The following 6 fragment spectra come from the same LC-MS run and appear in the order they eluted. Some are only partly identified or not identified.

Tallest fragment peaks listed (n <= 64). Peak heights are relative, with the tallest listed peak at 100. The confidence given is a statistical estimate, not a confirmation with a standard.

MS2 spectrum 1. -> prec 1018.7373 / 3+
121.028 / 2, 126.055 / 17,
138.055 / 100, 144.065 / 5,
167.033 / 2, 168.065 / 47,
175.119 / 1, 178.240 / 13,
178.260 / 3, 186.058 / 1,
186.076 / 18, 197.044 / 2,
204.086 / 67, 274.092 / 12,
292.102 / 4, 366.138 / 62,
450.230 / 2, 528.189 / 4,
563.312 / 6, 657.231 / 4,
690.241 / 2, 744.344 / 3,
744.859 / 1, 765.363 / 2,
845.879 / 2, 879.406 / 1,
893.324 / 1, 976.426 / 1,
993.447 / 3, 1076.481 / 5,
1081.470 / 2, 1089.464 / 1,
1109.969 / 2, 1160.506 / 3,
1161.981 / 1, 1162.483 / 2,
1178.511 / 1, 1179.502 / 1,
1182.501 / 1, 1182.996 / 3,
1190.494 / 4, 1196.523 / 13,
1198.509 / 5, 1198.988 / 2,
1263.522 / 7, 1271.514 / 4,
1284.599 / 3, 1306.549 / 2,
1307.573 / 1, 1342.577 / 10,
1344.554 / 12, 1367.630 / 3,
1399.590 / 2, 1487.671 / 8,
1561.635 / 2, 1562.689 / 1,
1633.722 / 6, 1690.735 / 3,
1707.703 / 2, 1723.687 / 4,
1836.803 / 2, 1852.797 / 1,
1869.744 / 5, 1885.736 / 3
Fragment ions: 175.119 y1, 450.230 y4, 563.312 y5, 765.363 y7, 879.406 y8, 138.055 ox HexNAc fragment, 144.065 ox HexNAc fragment, 168.065 ox HexNAc-2H2O, 186.076 ox HexNAc-H2O, 204.086 ox HexNAc, 366.138 ox HexHexNAc, 528.189 ox Hex2HexNAc, 993.447 Y0, 1196.523 Y1, 1342.577 Y1+Fuc, 1399.590 Y2
Peptide call: NNSDISSTR plus an N-glycan near 2061 Da; its composition is open - 0.90

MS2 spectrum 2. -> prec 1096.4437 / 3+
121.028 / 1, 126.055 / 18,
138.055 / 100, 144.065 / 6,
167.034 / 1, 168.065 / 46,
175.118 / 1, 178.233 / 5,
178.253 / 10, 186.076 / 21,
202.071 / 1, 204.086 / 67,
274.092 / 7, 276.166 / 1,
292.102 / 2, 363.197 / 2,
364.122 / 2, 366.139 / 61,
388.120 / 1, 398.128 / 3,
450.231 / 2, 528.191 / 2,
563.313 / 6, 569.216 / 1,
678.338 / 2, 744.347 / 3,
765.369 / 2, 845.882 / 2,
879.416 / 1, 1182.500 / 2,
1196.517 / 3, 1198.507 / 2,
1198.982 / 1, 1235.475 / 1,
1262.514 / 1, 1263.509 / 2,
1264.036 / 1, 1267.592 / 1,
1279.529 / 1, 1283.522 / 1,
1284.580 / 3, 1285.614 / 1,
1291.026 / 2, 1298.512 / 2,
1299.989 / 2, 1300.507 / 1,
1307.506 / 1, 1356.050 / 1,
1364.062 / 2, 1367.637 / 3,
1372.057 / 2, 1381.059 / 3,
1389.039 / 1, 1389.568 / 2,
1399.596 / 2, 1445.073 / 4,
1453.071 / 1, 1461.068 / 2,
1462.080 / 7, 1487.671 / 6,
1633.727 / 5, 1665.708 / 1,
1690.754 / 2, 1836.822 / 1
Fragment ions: 175.118 y1, 276.166 y2, 363.197 y3, 450.231 y4, 563.313 y5, 678.338 y6, 765.369 y7, 879.416 y8, 138.055 ox HexNAc fragment, 144.065 ox HexNAc fragment, 168.065 ox HexNAc-2H2O, 186.076 ox HexNAc-H2O, 204.086 ox HexNAc, 274.092 ox NeuAc-H2O, 292.102 ox NeuAc, 366.139 ox HexHexNAc, 528.191 ox Hex2HexNAc, 744.347 Y1++, 845.882 Y2++
Peptide call: YKN[Glycan:HexNAc3Hex5NeuAc2]NSDISSTR as its M+1 isotope - 0.90

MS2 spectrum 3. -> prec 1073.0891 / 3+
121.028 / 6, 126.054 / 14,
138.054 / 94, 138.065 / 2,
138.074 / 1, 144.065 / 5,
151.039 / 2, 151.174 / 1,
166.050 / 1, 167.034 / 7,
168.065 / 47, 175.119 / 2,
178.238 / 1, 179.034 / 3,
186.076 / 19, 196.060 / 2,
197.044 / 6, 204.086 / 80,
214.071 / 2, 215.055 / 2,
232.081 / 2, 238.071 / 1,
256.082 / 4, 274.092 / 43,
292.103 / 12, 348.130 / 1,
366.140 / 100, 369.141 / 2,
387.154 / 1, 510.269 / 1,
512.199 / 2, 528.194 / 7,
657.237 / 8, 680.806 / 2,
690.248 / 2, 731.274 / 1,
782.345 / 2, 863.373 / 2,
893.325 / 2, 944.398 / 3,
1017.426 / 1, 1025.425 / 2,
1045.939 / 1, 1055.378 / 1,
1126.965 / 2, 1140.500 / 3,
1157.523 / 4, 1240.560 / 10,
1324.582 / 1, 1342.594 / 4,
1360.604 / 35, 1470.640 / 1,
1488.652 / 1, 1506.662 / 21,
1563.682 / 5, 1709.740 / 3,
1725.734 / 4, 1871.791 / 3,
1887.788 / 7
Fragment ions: 175.119 y1, 510.269 y4, 387.154 b3, 369.141 b3-H2O, 138.054 ox HexNAc fragment, 144.065 ox HexNAc fragment, 168.065 ox HexNAc-2H2O, 186.076 ox HexNAc-H2O, 204.086 ox HexNAc, 274.092 ox NeuAc-H2O, 292.103 ox NeuAc, 366.140 ox HexHexNAc, 512.199 ox HexHexNAcFuc, 528.194 ox Hex2HexNAc, 657.237 ox HexHexNAcNeuAc, 680.806 Y1++, 782.345 Y2++, 863.373 Y3++, 944.398 Y4++, 1025.425 Y5++, 1157.523 Y0, 1360.604 Y1, 1506.662 Y1+Fuc, 1563.682 Y2, 1709.740 Y2+Fuc, 1725.734 Y3, 1887.788 Y4
Peptide call: EEQFN[Glycan:HexNAc4Hex5Fuc1NeuAc1]STFR - 0.90

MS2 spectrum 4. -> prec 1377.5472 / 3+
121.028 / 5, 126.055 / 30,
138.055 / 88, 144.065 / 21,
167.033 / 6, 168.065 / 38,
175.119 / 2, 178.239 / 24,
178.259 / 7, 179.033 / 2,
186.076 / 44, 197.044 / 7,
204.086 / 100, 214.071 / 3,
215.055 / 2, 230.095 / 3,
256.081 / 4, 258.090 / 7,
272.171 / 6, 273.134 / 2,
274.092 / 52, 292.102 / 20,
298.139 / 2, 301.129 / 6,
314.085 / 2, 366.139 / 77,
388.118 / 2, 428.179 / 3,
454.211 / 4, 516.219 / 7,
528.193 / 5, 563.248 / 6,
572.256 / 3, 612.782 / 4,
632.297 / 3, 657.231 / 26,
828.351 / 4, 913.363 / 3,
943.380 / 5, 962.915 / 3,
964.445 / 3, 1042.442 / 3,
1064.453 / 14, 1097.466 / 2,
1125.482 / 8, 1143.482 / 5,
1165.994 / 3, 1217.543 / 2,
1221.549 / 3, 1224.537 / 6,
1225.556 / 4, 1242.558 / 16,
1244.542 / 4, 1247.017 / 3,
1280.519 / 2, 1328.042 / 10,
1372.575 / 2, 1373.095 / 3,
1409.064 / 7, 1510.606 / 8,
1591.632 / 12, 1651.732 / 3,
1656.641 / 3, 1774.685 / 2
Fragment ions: nothing assigned
Peptide call: no confident match

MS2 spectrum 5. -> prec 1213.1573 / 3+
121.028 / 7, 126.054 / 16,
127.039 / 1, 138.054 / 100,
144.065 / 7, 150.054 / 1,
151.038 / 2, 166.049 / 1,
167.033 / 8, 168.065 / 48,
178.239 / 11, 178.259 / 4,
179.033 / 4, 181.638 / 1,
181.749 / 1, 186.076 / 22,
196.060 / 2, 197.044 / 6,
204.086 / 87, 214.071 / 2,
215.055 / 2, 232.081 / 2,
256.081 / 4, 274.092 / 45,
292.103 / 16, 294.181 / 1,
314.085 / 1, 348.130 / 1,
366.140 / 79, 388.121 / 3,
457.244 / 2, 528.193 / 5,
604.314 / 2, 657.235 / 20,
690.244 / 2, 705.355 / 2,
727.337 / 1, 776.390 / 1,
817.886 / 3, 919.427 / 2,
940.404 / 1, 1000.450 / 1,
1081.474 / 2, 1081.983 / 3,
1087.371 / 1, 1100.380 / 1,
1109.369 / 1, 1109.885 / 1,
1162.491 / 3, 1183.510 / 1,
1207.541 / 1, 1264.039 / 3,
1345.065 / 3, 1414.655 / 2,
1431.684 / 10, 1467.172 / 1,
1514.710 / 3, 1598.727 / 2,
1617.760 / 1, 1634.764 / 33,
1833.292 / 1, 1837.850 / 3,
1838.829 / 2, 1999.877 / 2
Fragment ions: 294.181 y2, 457.244 y3, 604.314 y4, 705.355 y5, 776.390 y6, 727.337 b7, 138.054 ox HexNAc fragment, 144.065 ox HexNAc fragment, 168.065 ox HexNAc-2H2O, 186.076 ox HexNAc-H2O, 204.086 ox HexNAc, 274.092 ox NeuAc-H2O, 292.103 ox NeuAc, 366.140 ox HexHexNAc, 528.193 ox Hex2HexNAc, 657.235 ox HexHexNAcNeuAc, 817.886 Y1++, 919.427 Y2++, 1000.450 Y3++, 1081.474 Y4++, 1431.684 Y0, 1634.764 Y1, 1837.850 Y2, 1081.983 Y4++ 13C
Peptide call: LNAENN[Glycan:HexNAc4Hex5NeuAc2]ATFYFK as its M+1 isotope - 0.90

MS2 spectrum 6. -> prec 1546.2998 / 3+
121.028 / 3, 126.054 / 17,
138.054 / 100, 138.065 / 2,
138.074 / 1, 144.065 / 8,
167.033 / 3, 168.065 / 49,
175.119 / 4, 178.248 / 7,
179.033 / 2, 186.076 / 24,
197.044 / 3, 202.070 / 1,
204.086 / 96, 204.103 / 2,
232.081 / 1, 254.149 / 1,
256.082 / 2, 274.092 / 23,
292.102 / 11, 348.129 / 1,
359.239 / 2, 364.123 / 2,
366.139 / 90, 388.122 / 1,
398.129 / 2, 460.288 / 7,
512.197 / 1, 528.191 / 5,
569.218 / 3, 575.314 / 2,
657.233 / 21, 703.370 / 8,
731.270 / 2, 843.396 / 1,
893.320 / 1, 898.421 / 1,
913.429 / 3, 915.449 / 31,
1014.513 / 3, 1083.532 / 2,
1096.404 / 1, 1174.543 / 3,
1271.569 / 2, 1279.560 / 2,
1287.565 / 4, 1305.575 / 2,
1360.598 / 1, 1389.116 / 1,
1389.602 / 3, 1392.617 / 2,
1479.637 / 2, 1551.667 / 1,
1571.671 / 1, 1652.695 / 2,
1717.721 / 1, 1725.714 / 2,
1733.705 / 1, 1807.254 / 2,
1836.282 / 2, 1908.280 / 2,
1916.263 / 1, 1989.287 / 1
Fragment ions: nothing assigned
Peptide call: unidentified

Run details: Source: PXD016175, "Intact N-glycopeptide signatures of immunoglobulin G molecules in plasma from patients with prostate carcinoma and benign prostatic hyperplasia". Species of origin: Homo sapiens. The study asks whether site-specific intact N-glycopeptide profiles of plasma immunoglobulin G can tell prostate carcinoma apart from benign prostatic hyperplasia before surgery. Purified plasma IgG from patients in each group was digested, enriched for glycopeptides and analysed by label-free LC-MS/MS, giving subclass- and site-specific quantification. Sample conditions: material: blood plasma, purified IgG; clinical group: benign prostatic hyperplasia; extract: HILIC N-glycopeptide enrichment. Cleaved with trypsin. Fragmentation by HCD; spectra measured on Orbitrap Fusion Lumos.